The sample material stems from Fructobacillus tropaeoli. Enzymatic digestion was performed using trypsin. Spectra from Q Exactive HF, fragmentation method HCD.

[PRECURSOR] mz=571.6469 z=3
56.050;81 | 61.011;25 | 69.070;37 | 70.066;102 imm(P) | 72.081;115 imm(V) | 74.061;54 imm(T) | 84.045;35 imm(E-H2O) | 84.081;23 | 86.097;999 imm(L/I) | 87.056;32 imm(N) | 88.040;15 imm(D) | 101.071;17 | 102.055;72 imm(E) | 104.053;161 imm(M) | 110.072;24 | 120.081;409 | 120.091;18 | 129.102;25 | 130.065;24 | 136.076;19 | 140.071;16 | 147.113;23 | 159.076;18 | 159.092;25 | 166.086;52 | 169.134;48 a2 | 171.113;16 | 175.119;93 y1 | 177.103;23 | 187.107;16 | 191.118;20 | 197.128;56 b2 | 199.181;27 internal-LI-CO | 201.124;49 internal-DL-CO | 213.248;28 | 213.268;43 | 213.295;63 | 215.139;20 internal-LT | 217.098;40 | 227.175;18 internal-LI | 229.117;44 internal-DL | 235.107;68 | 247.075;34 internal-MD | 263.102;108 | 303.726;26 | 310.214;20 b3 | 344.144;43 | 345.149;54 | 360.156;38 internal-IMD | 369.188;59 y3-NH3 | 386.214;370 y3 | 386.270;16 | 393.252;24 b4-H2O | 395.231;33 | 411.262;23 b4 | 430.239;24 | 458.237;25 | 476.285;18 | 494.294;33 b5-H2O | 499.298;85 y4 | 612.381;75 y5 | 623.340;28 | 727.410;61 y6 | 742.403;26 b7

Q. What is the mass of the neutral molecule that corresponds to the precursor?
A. 1711.919 Da; that is (m/z − 1.00728) times 3.

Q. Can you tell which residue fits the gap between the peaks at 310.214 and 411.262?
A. The difference is 101.048, which corresponds to threonine (T), residue mass 101.048.

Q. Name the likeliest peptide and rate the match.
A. PVLTTTEIMDLIPNR
Est. probability: 99%

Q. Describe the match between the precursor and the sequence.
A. That is an error of +0.6 ppm, since the calculated m/z is 571.6466.